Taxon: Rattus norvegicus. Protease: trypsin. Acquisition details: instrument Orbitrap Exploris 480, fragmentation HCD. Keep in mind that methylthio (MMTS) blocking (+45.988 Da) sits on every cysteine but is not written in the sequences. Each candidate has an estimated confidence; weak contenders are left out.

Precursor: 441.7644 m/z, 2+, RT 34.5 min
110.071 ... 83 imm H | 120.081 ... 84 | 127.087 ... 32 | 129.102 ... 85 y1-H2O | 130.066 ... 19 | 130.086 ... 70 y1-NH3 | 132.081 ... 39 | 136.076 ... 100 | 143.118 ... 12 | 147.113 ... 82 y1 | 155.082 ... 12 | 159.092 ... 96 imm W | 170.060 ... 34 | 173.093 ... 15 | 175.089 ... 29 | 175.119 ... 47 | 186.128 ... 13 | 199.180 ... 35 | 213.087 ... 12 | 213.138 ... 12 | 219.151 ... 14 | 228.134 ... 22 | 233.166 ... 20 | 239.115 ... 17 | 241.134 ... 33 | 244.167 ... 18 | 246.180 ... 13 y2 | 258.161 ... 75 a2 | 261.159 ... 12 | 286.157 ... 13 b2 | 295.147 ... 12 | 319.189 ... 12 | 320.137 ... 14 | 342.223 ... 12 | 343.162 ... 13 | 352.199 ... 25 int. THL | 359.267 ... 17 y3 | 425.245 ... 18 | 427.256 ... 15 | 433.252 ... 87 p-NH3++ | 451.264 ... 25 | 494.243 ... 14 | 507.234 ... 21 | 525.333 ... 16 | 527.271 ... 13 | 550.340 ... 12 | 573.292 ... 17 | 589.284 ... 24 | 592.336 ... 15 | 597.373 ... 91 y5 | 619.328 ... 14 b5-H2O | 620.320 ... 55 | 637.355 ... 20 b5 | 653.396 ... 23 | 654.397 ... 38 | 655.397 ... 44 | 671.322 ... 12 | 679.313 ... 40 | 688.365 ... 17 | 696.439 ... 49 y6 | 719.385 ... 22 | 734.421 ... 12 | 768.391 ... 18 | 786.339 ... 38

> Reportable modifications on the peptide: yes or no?
No, there is none to report.

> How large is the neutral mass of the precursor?
Neutral mass = 2 × (m/z − 1.00728) = 881.514 Da.

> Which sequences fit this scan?
WVTHLVK [near certain]